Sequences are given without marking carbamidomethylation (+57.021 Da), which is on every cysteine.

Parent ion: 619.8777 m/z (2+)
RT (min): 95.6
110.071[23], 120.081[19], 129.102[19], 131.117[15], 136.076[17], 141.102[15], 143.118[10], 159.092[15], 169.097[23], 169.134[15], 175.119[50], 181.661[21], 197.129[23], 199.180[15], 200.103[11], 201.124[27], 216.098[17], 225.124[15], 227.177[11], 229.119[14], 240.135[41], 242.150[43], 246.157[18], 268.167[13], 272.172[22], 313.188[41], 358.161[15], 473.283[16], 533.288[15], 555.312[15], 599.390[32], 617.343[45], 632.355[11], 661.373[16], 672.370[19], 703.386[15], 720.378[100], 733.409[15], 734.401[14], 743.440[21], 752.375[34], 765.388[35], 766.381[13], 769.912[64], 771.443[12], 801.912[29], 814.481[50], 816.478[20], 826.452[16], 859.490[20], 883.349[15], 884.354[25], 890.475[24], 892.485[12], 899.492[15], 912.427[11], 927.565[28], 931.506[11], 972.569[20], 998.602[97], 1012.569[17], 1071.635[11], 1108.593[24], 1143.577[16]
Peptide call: LLIQVSIAEPR
ID confidence: probable, 90%
Other contenders: none close
Modified residues: none | Molecular formula: C56H99N15O16 | Calculated monoisotopic mass: 1237.7394 Da | Error: +1.1 ppm | Share of listed intensity explained: 11% | Bonds covered: 6 of 10 | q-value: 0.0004 | Protein match: F420H(2)-dependent reductase Rv1155 (Rv1155, O06553) | Residues: 45-55 | Organism: Mycobacterium tuberculosis | Precursor neutral mass: 1237.741 Da | Residues whose order the peaks leave open: S6-E9
Assignments:
175.12	y1
199.18	a2
227.18	b2
272.17	y2
672.37	y6
771.44	y7
899.49	y8
1012.57	y9
Probable co-eluting peptide: IQALAQIIVDR, 2+, precursor 620.37. Ions: b2 242.15, b3 313.19, y6 743.44, y7 814.48, y8 927.57, y9 998.60

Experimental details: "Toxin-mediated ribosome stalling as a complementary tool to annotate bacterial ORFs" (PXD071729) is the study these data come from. The sample comes from Mycobacterium tuberculosis H37Rv. The digesting enzyme was trypsin. Instrument used: Orbitrap Eclipse.